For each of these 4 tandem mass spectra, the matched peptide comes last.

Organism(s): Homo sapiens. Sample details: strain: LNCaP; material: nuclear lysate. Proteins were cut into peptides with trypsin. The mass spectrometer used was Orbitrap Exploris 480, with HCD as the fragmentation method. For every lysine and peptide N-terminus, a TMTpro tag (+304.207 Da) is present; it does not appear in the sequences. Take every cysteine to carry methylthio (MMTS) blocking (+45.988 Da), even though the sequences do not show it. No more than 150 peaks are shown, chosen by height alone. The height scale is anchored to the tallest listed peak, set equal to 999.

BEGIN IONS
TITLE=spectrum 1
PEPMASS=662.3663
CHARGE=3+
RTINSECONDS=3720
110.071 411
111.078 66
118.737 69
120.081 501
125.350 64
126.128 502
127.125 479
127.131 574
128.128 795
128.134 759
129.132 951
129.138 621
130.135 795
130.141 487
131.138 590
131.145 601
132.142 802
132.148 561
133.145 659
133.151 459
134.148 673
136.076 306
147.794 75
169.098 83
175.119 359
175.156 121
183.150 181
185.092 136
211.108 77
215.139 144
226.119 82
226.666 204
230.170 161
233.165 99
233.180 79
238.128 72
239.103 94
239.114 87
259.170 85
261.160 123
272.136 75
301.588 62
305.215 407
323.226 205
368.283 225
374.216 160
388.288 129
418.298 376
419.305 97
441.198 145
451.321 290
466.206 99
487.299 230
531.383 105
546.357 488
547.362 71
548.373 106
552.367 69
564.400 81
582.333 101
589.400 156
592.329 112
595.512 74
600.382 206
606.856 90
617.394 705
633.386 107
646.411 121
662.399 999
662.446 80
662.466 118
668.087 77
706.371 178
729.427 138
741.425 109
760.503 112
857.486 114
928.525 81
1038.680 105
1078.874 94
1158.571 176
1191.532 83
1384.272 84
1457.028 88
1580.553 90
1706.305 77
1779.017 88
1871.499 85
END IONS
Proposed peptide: LQAPLDDAQEILQAR
Estimated probability: 99%
Other candidates: none close
Molecular formula: C80[13C]7H146N22[15N]2O28; Mass error: -7.2 ppm; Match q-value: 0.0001; Protein's organism: Homo sapiens; Stretches of unproven order: P4-L5, Q13-A14
Assigned peaks: 126.128 reporter ion, 127.125 reporter ion, 127.131 reporter ion, 128.128 reporter ion, 128.134 reporter ion, 129.132 reporter ion, 129.138 reporter ion, 130.135 reporter ion, 130.141 reporter ion, 131.138 reporter ion, 131.145 reporter ion, 132.142 reporter ion, 132.148 reporter ion, 133.145 reporter ion, 133.151 reporter ion, 134.148 reporter ion, 175.119 y(1), 305.215 cleaved tag, 374.216 y(3), 418.298 b(1), 419.305 b(1) iso1, 441.198 int. PLDD, 487.299 y(4), 546.357 b(2), 547.362 b(2) iso1, 589.400 a(3), 600.382 y(5), 617.394 b(3), 729.427 y(6), 857.486 y(7), 928.525 y(8), 1158.571 y(10)

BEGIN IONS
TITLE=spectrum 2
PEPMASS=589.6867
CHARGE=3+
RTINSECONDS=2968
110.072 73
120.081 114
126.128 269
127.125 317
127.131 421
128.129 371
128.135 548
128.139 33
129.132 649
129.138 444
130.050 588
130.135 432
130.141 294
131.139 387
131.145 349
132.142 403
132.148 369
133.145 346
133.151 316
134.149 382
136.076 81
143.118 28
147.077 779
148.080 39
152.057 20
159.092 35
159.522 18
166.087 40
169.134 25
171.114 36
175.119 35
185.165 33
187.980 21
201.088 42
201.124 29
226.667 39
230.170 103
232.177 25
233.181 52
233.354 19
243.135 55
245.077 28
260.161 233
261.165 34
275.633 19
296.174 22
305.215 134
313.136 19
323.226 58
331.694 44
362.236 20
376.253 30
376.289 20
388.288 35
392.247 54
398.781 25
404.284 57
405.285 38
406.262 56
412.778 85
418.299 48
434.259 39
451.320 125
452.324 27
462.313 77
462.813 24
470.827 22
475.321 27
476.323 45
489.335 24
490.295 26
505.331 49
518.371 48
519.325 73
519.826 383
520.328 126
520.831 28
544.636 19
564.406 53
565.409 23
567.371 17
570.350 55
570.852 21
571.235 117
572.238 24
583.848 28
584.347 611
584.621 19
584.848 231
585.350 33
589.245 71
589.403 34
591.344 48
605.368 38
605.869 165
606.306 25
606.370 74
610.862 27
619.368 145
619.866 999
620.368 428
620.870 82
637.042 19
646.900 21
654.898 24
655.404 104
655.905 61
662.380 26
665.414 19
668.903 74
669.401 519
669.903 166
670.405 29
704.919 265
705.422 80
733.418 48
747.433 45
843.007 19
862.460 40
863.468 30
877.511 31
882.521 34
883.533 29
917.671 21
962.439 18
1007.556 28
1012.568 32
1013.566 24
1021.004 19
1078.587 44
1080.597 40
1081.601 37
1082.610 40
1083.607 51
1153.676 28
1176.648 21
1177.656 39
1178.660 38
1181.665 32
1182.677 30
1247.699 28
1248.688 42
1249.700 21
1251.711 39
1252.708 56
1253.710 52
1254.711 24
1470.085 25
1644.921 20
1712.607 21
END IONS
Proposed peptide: SKVDEAVAVLQ
Estimated probability: 99%
Other candidates: none close
Molecular formula: C66[13C]14H137N15[15N]4O24; Mass error: -3.0 ppm; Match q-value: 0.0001; Stretches of unproven order: none
Assigned peaks: 126.128 reporter ion, 127.125 reporter ion, 127.131 reporter ion, 128.129 reporter ion, 128.135 reporter ion, 128.139 reporter ion, 129.132 reporter ion, 129.138 reporter ion, 130.135 reporter ion, 130.141 reporter ion, 131.139 reporter ion, 131.145 reporter ion, 132.142 reporter ion, 132.148 reporter ion, 133.145 reporter ion, 133.151 reporter ion, 134.149 reporter ion, 143.118 int. AV-CO, 147.077 y(1), 148.080 y(1) iso1, 171.114 int. AV, 201.088 int. EA, 243.135 y(2)-NH3, 245.077 int. DE, 260.161 y(2), 261.165 y(2) iso1, 305.215 cleaved tag, 392.247 b(1), 412.778 b(2) 2+, 462.313 b(3) 2+, 462.813 b(3) 2+ iso1, 519.826 b(4) 2+, 520.328 b(4) 2+ iso1, 520.831 b(4) 2+ iso2, 584.347 b(5) 2+, 584.848 b(5) 2+ iso1, 585.350 b(5) 2+ iso2, 610.862 b(6)-H2O 2+, 619.866 b(6) 2+, 620.368 b(6) 2+ iso1, 620.870 b(6) 2+ iso2, 669.401 b(7) 2+, 669.903 b(7) 2+ iso1, 670.405 b(7) 2+ iso2, 704.919 b(8) 2+, 705.422 b(8) 2+ iso1

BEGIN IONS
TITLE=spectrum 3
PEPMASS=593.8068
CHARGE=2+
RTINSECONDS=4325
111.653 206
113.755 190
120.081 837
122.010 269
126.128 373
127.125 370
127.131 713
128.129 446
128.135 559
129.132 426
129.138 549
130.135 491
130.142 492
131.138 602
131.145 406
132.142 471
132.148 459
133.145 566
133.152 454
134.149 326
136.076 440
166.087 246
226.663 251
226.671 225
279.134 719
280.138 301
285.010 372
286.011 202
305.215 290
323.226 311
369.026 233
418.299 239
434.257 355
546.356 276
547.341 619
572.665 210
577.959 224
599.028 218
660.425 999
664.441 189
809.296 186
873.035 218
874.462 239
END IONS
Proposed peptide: ELICVPY
Estimated probability: 90%
Other candidates: none close
Molecular formula: C48[13C]7H88N8[15N]2O14S2; Mass error: -9.1 ppm; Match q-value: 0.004; Stretches of unproven order: C4-V5, P6-Y7
Assigned peaks: 126.128 reporter ion, 127.125 reporter ion, 127.131 reporter ion, 128.129 reporter ion, 128.135 reporter ion, 129.132 reporter ion, 129.138 reporter ion, 130.135 reporter ion, 130.142 reporter ion, 131.138 reporter ion, 131.145 reporter ion, 132.142 reporter ion, 132.148 reporter ion, 133.145 reporter ion, 133.152 reporter ion, 134.149 reporter ion, 136.076 imm Y, 279.134 y(2), 280.138 y(2) iso1, 305.215 cleaved tag, 434.257 b(1), 547.341 b(2), 660.425 b(3)

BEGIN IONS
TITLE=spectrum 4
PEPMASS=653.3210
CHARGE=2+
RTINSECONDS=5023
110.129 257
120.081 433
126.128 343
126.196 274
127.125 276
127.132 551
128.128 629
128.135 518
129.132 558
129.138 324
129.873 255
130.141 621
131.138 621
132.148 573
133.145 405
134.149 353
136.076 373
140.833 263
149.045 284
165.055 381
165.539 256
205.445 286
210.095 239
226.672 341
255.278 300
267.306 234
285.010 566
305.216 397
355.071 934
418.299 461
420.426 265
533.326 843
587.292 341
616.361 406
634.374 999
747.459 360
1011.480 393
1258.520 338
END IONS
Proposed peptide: LDTLCDLY
Estimated probability: 99%
Other candidates: none close
Molecular formula: C51[13C]7H93N9[15N]2O18S2; Mass error: -3.3 ppm; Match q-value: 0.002; Stretches of unproven order: C5-D6, L7-Y8
Assigned peaks: 126.128 reporter ion, 127.125 reporter ion, 127.132 reporter ion, 128.128 reporter ion, 128.135 reporter ion, 129.132 reporter ion, 129.138 reporter ion, 130.141 reporter ion, 131.138 reporter ion, 132.148 reporter ion, 133.145 reporter ion, 134.149 reporter ion, 136.076 imm Y, 305.216 cleaved tag, 418.299 b(1), 533.326 b(2), 616.361 b(3)-H2O, 634.374 b(3), 747.459 b(4), 1011.480 b(6)